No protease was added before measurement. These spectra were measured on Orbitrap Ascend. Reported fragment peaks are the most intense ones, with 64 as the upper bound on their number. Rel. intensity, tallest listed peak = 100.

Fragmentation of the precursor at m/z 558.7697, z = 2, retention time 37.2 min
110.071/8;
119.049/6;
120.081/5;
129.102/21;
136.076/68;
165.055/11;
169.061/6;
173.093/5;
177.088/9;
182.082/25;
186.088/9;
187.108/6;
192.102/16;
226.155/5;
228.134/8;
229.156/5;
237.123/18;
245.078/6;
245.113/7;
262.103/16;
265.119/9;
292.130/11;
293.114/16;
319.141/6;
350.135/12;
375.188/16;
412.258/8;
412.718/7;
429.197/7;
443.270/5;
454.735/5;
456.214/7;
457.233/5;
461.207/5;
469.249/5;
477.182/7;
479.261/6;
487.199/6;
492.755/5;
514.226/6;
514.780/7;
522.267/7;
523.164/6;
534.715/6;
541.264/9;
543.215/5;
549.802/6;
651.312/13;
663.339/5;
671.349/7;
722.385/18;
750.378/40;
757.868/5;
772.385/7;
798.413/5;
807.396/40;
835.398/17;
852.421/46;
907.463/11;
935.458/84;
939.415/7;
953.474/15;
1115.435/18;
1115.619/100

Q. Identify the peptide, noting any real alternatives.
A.
#1 YTTREVGQY (0.99)

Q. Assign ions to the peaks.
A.
136.076	imm Y
182.082	y1
186.088	int GQ
237.123	a2
265.119	b2
292.130	y2-H2O
293.114	y2-NH3
350.135	y3-NH3
522.267	b4
651.312	b5
722.385	a6
750.378	b6
807.396	b7
835.398	y7-NH3
852.421	y7
907.463	a8
935.458	b8
953.474	y8